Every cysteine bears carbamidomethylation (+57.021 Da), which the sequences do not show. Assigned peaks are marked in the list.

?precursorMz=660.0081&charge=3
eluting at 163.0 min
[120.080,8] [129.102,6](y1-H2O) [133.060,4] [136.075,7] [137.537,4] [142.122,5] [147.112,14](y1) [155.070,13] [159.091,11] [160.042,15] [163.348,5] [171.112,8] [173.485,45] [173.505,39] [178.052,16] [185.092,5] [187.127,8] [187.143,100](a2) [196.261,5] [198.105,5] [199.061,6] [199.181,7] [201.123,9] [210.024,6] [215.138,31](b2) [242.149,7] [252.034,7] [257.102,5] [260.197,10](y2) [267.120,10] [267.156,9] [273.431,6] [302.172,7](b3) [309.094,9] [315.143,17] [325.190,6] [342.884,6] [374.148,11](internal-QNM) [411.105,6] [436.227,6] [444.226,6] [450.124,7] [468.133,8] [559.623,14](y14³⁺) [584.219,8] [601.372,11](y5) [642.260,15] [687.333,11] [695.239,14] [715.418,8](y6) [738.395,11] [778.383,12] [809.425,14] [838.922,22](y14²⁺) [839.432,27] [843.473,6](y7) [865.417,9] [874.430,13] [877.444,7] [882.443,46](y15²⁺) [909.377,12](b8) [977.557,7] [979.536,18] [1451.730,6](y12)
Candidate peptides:
1. TISPQNMDILQNPLMIK, carrying a sodium ion in place of a proton (+21.982 Da) at an undetermined site	90%
Organism: Mus musculus
Precursor neutral mass: 1977.002 Da

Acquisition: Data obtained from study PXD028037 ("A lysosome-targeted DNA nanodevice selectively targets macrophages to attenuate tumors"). Source organism: Mus musculus. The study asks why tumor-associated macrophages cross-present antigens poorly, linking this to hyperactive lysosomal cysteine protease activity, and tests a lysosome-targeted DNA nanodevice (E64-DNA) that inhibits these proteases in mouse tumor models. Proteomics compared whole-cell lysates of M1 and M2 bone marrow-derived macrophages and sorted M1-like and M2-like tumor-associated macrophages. Protease: trypsin. Setup: Orbitrap Fusion Lumos, HCD.